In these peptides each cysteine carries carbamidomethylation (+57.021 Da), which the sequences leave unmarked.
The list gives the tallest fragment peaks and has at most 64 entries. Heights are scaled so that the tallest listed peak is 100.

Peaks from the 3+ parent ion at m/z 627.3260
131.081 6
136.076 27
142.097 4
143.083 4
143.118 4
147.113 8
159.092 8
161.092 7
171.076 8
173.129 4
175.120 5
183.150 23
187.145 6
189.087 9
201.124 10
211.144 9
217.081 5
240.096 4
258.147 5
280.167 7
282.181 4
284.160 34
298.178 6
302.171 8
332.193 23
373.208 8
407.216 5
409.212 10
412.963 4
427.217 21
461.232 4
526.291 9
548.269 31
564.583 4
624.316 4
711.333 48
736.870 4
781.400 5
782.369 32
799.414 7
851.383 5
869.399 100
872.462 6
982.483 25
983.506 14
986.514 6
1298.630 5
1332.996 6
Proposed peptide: STLAPLSEVLSAYSEGQK
Confidence: 0.99
Modified residues: none | Molecular formula: C82H134N20O30 | Theoretical neutral mass: 1878.9575 Da | Precursor mass error: -0.7 ppm | Explained intensity: 81% | Bond coverage: 12 of 17 | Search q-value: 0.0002 | Measured neutral mass: 1878.956 Da | Residues the ladder does not order: S1-T2, P5-E8, G16-Q17
Explained peaks: Imm-Y = 136.076; y1 = 147.113; a2 = 161.092; b2-H2O = 171.076; int(LS-CO) = 173.129; int(PL-CO) = 183.150; b2 = 189.087; int(LS) = 201.124; int(PL) = 211.144; int(SE) = 217.081; y2-NH3 = 258.147; int(PLS-H2O) = 280.167; int(LAP) = 282.181; b3-H2O = 284.160; int(PLS) = 298.178; b3 = 302.171; y3 = 332.193; b4 = 373.208; int(PLSE) = 427.217; y4 = 461.232; int(PLSEV) = 526.291; y5 = 548.269; y6 = 711.333; y7 = 782.369; b8 = 799.414; y8-H2O = 851.383; y8 = 869.399; y9 = 982.483

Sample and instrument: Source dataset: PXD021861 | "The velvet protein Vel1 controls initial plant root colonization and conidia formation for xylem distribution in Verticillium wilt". The biological material was derived from Verticillium dahliae JR2. The digest was prepared with trypsin. Data acquired on Q Exactive HF. Where isotope peaks gave a fragment's charge, it was converted to its singly charged m/z.